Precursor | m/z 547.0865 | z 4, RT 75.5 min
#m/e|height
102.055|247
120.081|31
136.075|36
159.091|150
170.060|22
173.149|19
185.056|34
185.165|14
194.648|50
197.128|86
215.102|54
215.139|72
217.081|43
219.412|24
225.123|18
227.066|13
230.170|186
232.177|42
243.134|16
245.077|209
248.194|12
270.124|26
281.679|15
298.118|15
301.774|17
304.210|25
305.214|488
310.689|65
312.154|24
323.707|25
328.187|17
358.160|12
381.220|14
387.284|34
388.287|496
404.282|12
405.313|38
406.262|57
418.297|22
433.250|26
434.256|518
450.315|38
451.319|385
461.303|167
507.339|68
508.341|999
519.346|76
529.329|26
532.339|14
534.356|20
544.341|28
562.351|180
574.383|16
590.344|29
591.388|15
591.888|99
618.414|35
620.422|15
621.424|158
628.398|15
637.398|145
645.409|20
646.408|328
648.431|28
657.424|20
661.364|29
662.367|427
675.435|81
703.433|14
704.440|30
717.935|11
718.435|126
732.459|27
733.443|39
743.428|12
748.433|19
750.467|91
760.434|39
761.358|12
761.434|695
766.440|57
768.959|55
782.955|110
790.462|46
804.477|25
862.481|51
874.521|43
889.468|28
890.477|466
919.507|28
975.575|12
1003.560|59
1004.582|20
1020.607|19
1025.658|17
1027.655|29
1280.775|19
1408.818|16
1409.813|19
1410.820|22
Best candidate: [TMTpro]-ELVDELK[TMTpro]EIGK[TMTpro] (very high)
PTMs: a TMTpro tag on the N-terminus, a TMTpro tag on K7 and a TMTpro tag on K11 | Formula: C80[13C]21H172N16[15N]6O29 | Precursor mass error: -0.8 ppm | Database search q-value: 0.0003 | Order taken from the database: L2-V3
Ions assigned: {"508.34": "y2", "761.43": "b4", "434.26": "b1", "305.21": "cleaved tag", "890.48": "b5", "451.32": "y1", "646.41": "b3", "102.06": "Imm-E", "245.08": "int. DE", "562.35": "int. K[TMTpro]E", "621.42": "y3", "718.44": "b7²⁺", "782.96": "b8²⁺", "591.89": "y5²⁺", "750.47": "y4", "675.44": "int. ELK[TMTpro]", "519.35": "a2", "215.14": "int. EL-CO", "1003.56": "b6", "406.26": "a1", "215.10": "int. VD", "862.48": "a5", "790.46": "int. DELK[TMTpro]", "217.08": "int. DE-CO", "733.44": "y4-NH3", "618.41": "a3", "704.44": "y7-NH3²⁺", "648.43": "y6²⁺", "544.34": "int. K[TMTpro]E-H2O", "732.46": "y4-H2O", "529.33": "b2-H2O", "804.48": "int. ELK[TMTpro]E", "657.42": "int. ELK[TMTpro]-H2O", "534.36": "int. K[TMTpro]E-CO", "225.12": "int. EL-H2O", "328.19": "int. LVD", "243.13": "int. EL", "628.40": "b3-H2O", "227.07": "int. DE-H2O", "743.43": "b4-H2O", "358.16": "int. DEL"}

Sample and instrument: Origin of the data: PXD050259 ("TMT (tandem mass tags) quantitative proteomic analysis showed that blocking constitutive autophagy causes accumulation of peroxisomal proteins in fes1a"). The sample analysed here came from Arabidopsis thaliana. Sample conditions: material: seedlings; medium: MS solid medium. Proteins were proteolysed with trypsin. Fragmentation: HCD; instrument: Q Exactive HF.